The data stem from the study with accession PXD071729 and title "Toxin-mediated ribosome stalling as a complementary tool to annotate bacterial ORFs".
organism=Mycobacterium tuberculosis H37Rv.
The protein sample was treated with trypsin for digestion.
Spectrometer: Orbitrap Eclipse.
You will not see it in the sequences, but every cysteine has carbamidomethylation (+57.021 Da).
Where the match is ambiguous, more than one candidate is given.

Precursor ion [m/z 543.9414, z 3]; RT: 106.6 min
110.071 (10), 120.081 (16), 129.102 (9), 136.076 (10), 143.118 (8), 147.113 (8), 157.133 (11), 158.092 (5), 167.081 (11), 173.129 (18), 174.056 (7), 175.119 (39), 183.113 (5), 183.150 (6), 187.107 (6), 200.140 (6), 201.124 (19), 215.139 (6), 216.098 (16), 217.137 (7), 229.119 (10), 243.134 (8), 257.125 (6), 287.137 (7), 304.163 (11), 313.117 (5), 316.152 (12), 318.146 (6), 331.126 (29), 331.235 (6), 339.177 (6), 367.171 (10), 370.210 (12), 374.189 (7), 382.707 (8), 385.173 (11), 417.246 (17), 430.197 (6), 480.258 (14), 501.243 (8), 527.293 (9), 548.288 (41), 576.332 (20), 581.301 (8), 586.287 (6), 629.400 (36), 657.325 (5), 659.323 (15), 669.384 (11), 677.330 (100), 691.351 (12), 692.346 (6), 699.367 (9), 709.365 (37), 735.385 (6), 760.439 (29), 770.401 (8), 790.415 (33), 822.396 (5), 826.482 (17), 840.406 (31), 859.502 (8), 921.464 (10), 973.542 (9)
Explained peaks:
  175.119 y1+ +R
  304.163 y2+ +E
  417.246 y3+ +I
  548.288 y4+ +M
  677.330 y5+ +E
  790.415 y6+ +I
  921.464 y7+ +M
  367.171 b4+
  480.258 b5+ +I
  581.301 b6+ +T
  709.365 b7+ +Q
  840.406 b8+ +M
  158.092 y1-NH3+
  287.137 y2-NH3+
  659.323 y5-H2O+
  691.351 b7-H2O+
  822.396 b8-H2O+
  339.177 a4+
  215.139 internal IT
  243.134 internal IE
  110.071 Imm-H
Leading candidate: ATGHITQMIEMIER, probability 0.99
Mods: none | Formula: C68H116N20O22S2 | Precursor error: +0.6 ppm | Explained intensity: 48% | Backbone bonds with an ion: 10 of 13 | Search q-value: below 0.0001 | Source protein: Cysteine--tRNA ligase (cysS, P9WFW1) | Location: 119-132 | Organism: Mycobacterium tuberculosis | Order not shown by the fragments: A1-H4
Looks chimeric with: LDSQLAAAVMGIQAIK (3+), giving y1+ 147.113, b2+ 229.119, b3+ 316.152, y3+ 331.235, y6+ 629.400, b7+ 699.367, y7+ 760.439, b8+ 770.401